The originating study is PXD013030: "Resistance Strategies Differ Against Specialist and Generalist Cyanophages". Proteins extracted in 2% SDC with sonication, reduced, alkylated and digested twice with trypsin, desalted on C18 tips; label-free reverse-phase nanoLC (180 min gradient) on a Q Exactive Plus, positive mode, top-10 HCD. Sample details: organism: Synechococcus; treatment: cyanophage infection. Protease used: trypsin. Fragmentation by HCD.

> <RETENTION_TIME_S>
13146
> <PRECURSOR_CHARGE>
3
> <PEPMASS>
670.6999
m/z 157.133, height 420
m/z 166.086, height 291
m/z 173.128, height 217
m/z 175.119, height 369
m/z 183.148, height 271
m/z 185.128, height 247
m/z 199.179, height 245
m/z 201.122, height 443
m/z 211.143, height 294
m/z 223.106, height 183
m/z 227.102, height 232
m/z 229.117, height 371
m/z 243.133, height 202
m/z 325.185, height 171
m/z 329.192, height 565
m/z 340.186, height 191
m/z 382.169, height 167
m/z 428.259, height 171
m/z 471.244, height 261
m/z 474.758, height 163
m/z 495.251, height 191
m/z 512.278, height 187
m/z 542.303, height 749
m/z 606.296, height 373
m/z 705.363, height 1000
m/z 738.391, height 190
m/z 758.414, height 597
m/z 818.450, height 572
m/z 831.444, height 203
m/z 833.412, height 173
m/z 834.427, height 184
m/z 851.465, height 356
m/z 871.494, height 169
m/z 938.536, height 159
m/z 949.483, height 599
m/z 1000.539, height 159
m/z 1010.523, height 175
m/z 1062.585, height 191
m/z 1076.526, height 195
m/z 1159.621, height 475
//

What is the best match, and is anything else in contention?
AIANAAPELPLMLYNVPGR
Chance of being right: 0.99
Could also be: none

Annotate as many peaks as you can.
m/z 175.12: y1
m/z 329.19: y3
m/z 428.26: y4
m/z 542.30: y5
m/z 705.36: y6
m/z 818.45: y7
m/z 949.48: y8
m/z 1062.59: y9
m/z 1159.62: y10
m/z 185.13: b2
m/z 512.28: b6
m/z 851.47: b9
m/z 495.25: b6-NH3
m/z 834.43: b9-NH3
m/z 157.13: a2
m/z 183.15: int. LP-CO
m/z 211.14: int. LP
m/z 227.10: int. PE
m/z 243.13: int. EL
m/z 340.19: int. PEL

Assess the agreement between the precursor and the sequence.
m/z (calc) = 670.6995; error = +0.5 ppm.

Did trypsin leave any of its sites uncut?
It has none.

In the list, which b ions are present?
b2, b6 and b9.

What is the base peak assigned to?
The ion observed at m/z 705.363 is y6. It represents the last 6 residues (YNVPGR), charge 1+.